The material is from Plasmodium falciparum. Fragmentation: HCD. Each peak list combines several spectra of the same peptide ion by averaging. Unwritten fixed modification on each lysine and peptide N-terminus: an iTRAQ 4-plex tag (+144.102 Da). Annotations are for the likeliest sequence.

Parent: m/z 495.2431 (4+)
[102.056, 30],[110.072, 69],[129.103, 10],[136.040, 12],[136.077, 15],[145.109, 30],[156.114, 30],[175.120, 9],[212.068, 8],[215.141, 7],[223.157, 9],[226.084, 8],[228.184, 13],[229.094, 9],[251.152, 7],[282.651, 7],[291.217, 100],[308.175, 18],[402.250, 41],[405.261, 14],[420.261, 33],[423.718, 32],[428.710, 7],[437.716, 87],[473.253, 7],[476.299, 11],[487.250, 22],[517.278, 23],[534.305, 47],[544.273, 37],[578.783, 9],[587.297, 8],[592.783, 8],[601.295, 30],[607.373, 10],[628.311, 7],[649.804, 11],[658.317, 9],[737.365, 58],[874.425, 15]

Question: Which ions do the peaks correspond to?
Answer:
  291.217 y1
  420.261 y2
  534.305 y3
  308.175 b1
  737.365 b5
  874.425 b6
  437.716 b6++
  487.250 b7++
  544.273 b8++
  601.295 b9++
  658.317 b10++
  402.250 y2-H2O
  428.710 b6-H2O++
  592.783 b9-NH3++
  649.804 b10-NH3++
  229.094 int NN
  102.056 E immonium
  110.072 H immonium
  136.077 Y immonium
  145.109 intact tag

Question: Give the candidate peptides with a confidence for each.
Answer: YLNSDHVNNNENEK, near certain